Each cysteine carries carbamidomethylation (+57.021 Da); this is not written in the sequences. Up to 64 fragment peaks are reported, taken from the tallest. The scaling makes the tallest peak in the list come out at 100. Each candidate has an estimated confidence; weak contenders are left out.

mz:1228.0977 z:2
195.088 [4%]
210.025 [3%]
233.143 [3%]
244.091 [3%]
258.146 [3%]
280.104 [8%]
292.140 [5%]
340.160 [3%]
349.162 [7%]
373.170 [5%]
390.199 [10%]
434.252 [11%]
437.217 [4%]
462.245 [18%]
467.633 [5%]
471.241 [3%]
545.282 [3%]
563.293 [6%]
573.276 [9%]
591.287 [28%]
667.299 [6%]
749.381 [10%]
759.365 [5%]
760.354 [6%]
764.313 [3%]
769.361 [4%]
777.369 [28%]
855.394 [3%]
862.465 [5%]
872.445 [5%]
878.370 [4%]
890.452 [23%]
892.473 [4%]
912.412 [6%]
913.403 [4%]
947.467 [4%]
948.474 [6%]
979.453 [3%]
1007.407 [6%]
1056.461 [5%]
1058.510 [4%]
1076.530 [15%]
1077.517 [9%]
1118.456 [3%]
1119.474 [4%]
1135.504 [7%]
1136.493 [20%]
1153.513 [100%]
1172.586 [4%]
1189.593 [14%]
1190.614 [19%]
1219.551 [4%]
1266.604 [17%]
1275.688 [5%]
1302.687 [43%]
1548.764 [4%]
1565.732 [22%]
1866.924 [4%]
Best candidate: PGHGLEWIGEILPGSGSTNYNEK
Confidence: near certain, 98%
Precursor mass error: -0.3 ppm | Share of listed intensity explained: 76% | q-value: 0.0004 | Residues whose order the peaks leave open: P1-H3, G14-S15, S17-T18, N19-Y20, N21-K23
Annotation: 195.088: internal GH, 244.091: internal NE, 258.146: y2-H2O, 292.140: b3, 349.162: b4, 373.170: y3-NH3, 390.199: y3, 434.252: a5, 437.217: internal HGLE, 462.245: b5, 563.293: a6, 573.276: b6-H2O, 591.287: b6, 667.299: y5, 759.365: b7-H2O, 777.369: b7, 855.394: y7, 872.445: b8-H2O, 890.452: b8, 912.412: y8, 947.467: b9, 1056.461: y10, 1058.510: b10-H2O, 1076.530: b10, 1135.504: y11-H2O, 1136.493: y11-NH3, 1153.513: y11, 1189.593: b11, 1266.604: y12, 1302.687: b12, 1565.732: y15

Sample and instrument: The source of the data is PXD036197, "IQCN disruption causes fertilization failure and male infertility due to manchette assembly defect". The sample was sourced from Mus musculus. Sample conditions: strain: C57BL/6J; material: testis; time: 8 weeks of age; extract: calmodulin immunoprecipitation eluate. enzyme=trypsin. Tandem mass spectra were obtained on Q Exactive HF. These are deconvoluted peaks, so an ion of higher charge, the precursor included, can appear at its 1+ m/z.